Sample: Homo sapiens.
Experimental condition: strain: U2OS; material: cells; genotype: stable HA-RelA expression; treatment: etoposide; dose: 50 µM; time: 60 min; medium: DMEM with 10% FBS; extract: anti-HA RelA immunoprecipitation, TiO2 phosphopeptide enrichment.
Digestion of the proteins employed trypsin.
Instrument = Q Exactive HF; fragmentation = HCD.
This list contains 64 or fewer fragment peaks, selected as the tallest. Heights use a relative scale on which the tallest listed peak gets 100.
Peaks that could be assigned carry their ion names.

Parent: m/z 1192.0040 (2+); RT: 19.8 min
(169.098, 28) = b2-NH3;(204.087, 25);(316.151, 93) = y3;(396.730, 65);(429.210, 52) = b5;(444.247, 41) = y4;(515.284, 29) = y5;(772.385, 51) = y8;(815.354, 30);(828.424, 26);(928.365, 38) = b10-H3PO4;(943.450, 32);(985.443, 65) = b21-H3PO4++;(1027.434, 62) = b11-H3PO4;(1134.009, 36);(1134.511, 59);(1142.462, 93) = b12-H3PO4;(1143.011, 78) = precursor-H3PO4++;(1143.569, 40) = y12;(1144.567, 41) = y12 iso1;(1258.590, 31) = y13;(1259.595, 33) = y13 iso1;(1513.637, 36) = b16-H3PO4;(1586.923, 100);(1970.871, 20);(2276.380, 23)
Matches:
1. KGAGDGS[Phospho]DEEVDGKADGAEAKPAE (confidence 0.90)
Calculated mass: 2381.9860 Da | Mass error: +3.1 ppm | Share of listed intensity explained: 66% | From protein: Myosin-9 (MYH9, P35579) | Organism: Homo sapiens | Precursor neutral mass: 2381.993 Da | Order not fixed by the main ion series: K1-D5, G6-V11, G13-D16, G17-E19, P22-E24